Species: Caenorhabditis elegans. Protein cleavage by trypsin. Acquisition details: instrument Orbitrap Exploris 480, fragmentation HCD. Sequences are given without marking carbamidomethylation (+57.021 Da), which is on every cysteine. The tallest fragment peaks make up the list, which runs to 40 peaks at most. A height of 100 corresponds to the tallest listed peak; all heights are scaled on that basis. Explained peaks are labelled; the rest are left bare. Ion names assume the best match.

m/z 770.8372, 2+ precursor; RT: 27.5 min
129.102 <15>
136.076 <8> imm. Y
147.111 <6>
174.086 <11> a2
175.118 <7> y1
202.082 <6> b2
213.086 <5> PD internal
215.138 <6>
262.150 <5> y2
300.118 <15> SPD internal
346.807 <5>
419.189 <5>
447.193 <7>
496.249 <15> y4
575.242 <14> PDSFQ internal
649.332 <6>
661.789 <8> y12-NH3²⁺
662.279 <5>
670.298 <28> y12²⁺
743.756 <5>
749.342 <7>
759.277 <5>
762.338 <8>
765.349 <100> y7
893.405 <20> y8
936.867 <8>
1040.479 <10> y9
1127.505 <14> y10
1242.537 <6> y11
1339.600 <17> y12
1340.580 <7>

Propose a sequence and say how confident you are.
NSPDSFQPGDYASR, confident

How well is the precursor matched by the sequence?
Error +0.5 ppm vs. calculated m/z 770.8368.

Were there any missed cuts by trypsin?
Count: 0.

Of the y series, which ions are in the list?
y1, y2, y4, y7, y8, y9, y10, y11 and y12.